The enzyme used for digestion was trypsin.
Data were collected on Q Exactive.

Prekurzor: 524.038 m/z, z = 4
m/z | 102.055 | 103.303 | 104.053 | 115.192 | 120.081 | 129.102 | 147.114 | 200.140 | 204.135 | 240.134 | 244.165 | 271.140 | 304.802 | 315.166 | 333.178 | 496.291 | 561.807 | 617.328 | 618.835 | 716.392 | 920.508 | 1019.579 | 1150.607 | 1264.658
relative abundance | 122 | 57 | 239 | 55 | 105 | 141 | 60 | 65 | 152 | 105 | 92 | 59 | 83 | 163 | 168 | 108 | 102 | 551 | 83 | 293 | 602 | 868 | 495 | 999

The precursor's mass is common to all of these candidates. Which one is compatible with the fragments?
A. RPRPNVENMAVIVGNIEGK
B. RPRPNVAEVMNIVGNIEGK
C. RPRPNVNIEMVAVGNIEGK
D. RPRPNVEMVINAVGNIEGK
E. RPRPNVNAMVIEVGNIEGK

B
Counting the matched b and y ions gives 7 for A, 9 for B, 6 for C, 6 for D and 6 for E.

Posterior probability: 99%
Peak identities: immonium E = 102.06; immonium M = 104.05; y1-H2O = 129.10; y1 = 147.11; y2 = 204.14; internal VGN = 271.14; y3-H2O = 315.17; y3 = 333.18; y6 = 617.33; y7 = 716.39; b8 = 920.51; b9 = 1019.58; b10 = 1150.61; b11 = 1264.66